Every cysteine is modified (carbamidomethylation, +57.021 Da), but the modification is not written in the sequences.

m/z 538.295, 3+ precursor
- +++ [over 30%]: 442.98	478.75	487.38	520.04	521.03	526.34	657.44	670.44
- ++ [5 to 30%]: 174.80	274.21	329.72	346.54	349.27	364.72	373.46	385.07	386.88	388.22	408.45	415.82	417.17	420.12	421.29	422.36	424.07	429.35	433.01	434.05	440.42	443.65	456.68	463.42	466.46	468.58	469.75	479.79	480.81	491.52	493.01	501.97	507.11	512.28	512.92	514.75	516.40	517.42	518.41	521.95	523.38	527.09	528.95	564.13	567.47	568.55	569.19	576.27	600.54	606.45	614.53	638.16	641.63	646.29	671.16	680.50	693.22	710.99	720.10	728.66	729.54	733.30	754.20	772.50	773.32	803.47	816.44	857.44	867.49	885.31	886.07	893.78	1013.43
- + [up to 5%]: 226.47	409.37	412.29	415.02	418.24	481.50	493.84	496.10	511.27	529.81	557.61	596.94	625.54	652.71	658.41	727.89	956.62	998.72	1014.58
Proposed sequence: [Gln->pyro-Glu]-QSTKDAGTIAGLNVVR [99%]
Chemical formula: C68H117N21O24; Calculated monoisotopic mass: 1611.8580 Da; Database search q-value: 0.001; Protein match: Glucose-regulated protein 78, putative (Tb11.02.5450, Q384Q5); Location: 185-200; Organism: Trypanosoma brucei; Neutral mass: 1611.863 Da; Residues the ladder does not order: Q1-T8
Fragment matches: y2 = 274.21, y3 = 373.46, b8^2 = 386.88, y8^2 = 421.29, b9^2 = 442.98, b10^2 = 478.75, y4 = 487.38, y10-H2O^2 = 491.52, b5-NH3 = 526.34, b12^2 = 564.13, y5 = 600.54, y6 = 657.44, y6 M+1 = 658.41, b14^2 = 670.44, b15-H2O^2 = 710.99, b15^2 = 720.10, y7 = 728.66, y7 M+1 = 729.54, b8 = 772.50, b8 M+1 = 773.32, b9-H2O = 867.49, b10 = 956.62, b11 = 1013.43, b11 M+1 = 1014.58

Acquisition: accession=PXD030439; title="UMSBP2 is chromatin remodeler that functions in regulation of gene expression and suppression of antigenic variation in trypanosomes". Taxon: Trypanosoma brucei. Sample details: material: cell lysate; treatment: affinity pull-down with TbUMSBP2 bait; extract: high-salt eluate, SDS-PAGE gel band, tryptic digest. Cleaved with trypsin. Fragmentation by CID; spectra measured on LTQ Orbitrap. Fragment masses are of low resolution, good to about 0.5 m/z.